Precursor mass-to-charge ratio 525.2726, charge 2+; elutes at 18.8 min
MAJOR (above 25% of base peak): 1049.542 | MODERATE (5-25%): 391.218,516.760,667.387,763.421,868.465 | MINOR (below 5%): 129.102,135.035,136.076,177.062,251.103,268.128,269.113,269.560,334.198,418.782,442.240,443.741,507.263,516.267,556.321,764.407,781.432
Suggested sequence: REVGPKNSY, 0.99
PTMs: none | Elemental formula: C45H72N14O15 | Bond coverage: 4 of 8 | Protein's organism: Homo sapiens | Neutral mass: 1048.531 Da
Fragment matches:
1049.542 → prec
667.387 → b6
516.760 → prec-NH3^2
868.465 → b8
763.421 → b7-H2O
391.218 → b7^2
516.267 → prec-H2O^2
442.240 → b4
781.432 → b7
136.076 → imm. Y
269.113 → y2
251.103 → y2-H2O
334.198 → b6^2

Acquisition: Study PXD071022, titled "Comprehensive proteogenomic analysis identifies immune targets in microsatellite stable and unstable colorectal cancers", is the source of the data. The origin of the sample is Homo sapiens. The sample: material: primary tumor tissue (sigmoid colon); clinical group: colon adenocarcinoma; extract: HLA class I peptides (W6/32 immunoprecipitation). These peptides were analyzed without prior protease digestion. Spectrometer: Orbitrap Ascend.